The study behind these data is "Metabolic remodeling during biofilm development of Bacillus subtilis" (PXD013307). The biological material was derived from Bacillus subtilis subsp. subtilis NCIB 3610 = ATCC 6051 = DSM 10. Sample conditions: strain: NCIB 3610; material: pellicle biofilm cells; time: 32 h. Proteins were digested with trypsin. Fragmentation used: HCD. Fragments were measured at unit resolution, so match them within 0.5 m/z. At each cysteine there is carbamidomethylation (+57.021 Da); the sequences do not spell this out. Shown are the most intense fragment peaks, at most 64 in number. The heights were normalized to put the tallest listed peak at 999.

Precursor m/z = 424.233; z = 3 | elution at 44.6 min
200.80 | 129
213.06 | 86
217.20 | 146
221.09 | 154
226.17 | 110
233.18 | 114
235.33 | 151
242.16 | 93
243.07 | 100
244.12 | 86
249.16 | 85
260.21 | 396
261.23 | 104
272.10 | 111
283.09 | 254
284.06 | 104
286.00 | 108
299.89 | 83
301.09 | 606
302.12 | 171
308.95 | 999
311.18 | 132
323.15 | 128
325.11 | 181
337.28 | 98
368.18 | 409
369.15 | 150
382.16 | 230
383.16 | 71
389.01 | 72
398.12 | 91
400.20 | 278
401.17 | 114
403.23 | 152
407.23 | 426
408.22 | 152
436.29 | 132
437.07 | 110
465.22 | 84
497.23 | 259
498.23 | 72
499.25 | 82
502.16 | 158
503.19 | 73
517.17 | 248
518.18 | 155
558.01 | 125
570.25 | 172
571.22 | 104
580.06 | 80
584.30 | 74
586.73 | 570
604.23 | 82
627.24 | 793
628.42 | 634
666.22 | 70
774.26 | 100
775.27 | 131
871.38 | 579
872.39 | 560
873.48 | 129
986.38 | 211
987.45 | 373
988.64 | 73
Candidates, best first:
1) VGKDPFGYFLK | 0.99
Mods: none; Formula: C63H91N13O15; Theoretical neutral mass: 1269.6758 Da; Bond coverage: 9 of 10; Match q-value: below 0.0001; Protein match: Uncharacterized sugar kinase YdjE (ydjE, O34768); Taxon: Bacillus subtilis; Neutral mass: 1269.677 Da
Peaks accounted for:
- b_4++, 200.80
- y_2-H2O+, 242.16
- y_2-NH3+, 243.07
- b_5++, 249.16
- y_2+, 260.21
- b_6++, 323.15
- b_4-H2O+, 382.16
- b_4+, 400.20
- y_3+, 407.23
- y_3+ isotope, 408.22
- y_7++, 436.29
- b_5+, 497.23
- b_5+ isotope, 498.23
- y_9++, 558.01
- y_4+, 570.25
- y_10++, 586.73
- y_5+, 627.24
- y_7+, 871.38
- y_8+, 986.38